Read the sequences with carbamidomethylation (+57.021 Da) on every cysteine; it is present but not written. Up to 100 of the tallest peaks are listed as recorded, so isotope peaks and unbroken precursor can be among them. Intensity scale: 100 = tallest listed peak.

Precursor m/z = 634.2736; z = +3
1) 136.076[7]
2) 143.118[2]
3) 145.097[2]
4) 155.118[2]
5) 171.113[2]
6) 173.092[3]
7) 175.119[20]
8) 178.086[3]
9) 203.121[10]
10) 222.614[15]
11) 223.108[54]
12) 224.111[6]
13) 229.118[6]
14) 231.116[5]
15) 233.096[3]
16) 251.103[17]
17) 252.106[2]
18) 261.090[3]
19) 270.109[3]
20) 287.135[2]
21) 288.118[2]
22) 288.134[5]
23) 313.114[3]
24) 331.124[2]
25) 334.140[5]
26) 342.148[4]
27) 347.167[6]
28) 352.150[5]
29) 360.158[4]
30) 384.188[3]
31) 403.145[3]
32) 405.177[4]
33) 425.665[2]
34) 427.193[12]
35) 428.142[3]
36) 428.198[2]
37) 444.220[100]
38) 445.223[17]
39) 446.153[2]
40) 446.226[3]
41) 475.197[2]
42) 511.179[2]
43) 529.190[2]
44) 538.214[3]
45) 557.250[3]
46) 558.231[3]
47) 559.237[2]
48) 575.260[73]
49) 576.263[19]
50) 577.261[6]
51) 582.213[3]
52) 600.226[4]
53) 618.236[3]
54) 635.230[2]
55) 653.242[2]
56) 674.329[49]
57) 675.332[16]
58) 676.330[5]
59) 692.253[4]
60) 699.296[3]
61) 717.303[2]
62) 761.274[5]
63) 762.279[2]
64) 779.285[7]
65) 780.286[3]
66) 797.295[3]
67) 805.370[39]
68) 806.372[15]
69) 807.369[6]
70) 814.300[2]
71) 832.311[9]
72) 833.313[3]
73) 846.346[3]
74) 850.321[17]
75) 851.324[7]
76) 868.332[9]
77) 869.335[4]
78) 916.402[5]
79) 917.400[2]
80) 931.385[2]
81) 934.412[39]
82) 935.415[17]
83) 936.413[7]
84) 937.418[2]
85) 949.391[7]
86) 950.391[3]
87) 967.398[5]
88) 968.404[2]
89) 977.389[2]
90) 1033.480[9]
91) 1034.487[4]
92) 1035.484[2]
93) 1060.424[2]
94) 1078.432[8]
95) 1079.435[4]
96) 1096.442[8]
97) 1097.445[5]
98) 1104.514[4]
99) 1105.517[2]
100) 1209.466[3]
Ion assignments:
136.076 imm. Y
143.118 int. AV-CO
145.097 int. TA-CO
171.113 int. AV
173.092 int. TA
175.119 y1
203.121 int. MV-CO
222.614 y4++
223.108 a2
224.111 a2 iso1
229.118 int. VE
231.116 int. MV
233.096 int. EM-CO
251.103 b2
252.106 b2 iso1
261.090 int. EM
270.109 int. PGD
288.118 int. TAD
288.134 y5++
331.124 int. DGSA
334.140 b3-H2O
342.148 int. VEM-H2O
347.167 y3
352.150 b3
360.158 int. VEM
403.145 int. TADD
405.177 b4-H2O
427.193 y4-NH3
428.198 y4-NH3 iso1
444.220 y4
445.223 y4 iso1
446.226 y4 iso2
538.214 b5
557.250 y5-H2O
558.231 y5-NH3
575.260 y5
576.263 y5 iso1
577.261 y5 iso2
653.242 b6
674.329 y6
675.332 y6 iso1
676.330 y6 iso2
692.253 b7-H2O
779.285 b8-H2O
780.286 b8-H2O iso1
797.295 b8
805.370 y7
806.372 y7 iso1
807.369 y7 iso2
850.321 b9-H2O
851.324 b9-H2O iso1
868.332 b9
869.335 b9 iso1
916.402 y8-H2O
917.400 y8-H2O iso1
934.412 y8
935.415 y8 iso1
936.413 y8 iso2
937.418 y8 iso3
949.391 b10-H2O
950.391 b10-H2O iso1
967.398 b10
968.404 b10 iso1
1033.480 y9
1034.487 y9 iso1
1035.484 y9 iso2
1078.432 b11-H2O
1079.435 b11-H2O iso1
1096.442 b11
1097.445 b11 iso1
1104.514 y10
1105.517 y10 iso1
1209.466 b12-H2O
Top hit: SYTADDGSAVEMVMPGDR [0.99]
Modifications: none | Molecular formula: C77H121N21O31S2 | Calculated monoisotopic mass: 1899.7979 Da | Precursor error: +0.6 ppm | Intensity explained: 91% | Measured neutral mass: 1899.799 Da

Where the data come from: Biological source: Synechocystis sp. PCC 6803 substr. GT-I. Conditions of this sample: strain: PCC 6803 substrain GT-I; material: cells; medium: BG-11; setting: turbidostat photobioreactor, artificial day-night light regime, 7% CO2. Digestion was done with trypsin. Acquisition: HCD on Q Exactive HF.